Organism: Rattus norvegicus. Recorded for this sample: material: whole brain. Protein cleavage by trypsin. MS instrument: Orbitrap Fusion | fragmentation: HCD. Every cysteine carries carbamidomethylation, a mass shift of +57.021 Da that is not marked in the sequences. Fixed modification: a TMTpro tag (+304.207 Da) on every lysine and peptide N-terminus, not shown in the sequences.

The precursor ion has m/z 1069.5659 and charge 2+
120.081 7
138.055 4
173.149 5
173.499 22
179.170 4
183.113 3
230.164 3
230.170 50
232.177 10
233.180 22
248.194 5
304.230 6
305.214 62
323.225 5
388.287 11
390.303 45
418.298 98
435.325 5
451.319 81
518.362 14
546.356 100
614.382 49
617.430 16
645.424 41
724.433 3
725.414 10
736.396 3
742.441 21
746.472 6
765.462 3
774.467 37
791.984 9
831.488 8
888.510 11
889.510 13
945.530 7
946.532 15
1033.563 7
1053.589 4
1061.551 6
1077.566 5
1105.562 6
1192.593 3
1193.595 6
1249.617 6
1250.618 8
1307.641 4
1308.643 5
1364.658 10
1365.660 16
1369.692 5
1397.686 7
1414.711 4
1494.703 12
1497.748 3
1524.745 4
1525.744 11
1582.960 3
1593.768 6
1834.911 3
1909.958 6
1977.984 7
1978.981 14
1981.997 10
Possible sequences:
1. LQVEGGGCSGFQYK [almost certain, 99%]
Formula: C82[13C]14H150N20[15N]4O28S
Calculated monoisotopic mass: 2137.1123 Da
Precursor mass error: +2.3 ppm
Cleavages seen: 13 of 13
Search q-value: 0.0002
Protein: Iron-sulfur cluster assembly 2 homolog, mitochondrial (Isca2, A0A8I5ZSL2)
Position in protein: 72-85
Measured neutral mass: 2137.117 Da
Order not shown by the fragments: none
Annotated peaks:
ion	m/z
y1	451.319
y2	614.382
y3	742.441
y4	889.510
y5	946.532
y6	1033.563
y7	1193.595
y8	1250.618
y9	1307.641
y10	1364.658
b1	418.298
b2	546.356
b3	645.424
b4	774.467
b5	831.488
b6	888.510
b7	945.530
b8	1105.562
b9	1192.593
b10	1249.617
b12	1524.745
y3-H2O	724.433
y3-NH3	725.414
a1	390.303
a2	518.362
a3	617.430
a4	746.472
a8	1077.566
Imm-F	120.081
whole tag	305.214
y9 isotope	1308.643
y10 isotope	1365.660